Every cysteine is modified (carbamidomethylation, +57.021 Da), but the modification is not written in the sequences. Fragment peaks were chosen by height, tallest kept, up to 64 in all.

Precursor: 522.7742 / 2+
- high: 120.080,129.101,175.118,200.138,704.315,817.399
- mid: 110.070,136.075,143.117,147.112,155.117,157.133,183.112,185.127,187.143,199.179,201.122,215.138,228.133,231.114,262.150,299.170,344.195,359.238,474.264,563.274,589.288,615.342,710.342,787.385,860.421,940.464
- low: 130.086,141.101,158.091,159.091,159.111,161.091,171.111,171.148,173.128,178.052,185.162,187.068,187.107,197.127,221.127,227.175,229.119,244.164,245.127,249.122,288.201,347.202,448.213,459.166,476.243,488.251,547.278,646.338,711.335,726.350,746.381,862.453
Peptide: NIIDDDLAR [0.90]
Calculated monoisotopic mass: 1043.5247 Da | Explained intensity: 33% | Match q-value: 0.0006 | Order taken from the database: N1-I2, L7-A8
Peak assignments: {"y1": 175.118, "y3": 359.238, "y4": 474.264, "y5": 589.288, "y6": 704.315, "y7": 817.399, "b2": 228.133, "y1-NH3": 158.091, "a2": 200.138, "int. IDDD": 459.166}

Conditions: Sample conditions: organism: human gut metagenome; material: feces (ex vivo cultured gut microbiota). Proteins were digested with trypsin. How were the spectra acquired? On Orbitrap Exploris 480, using HCD.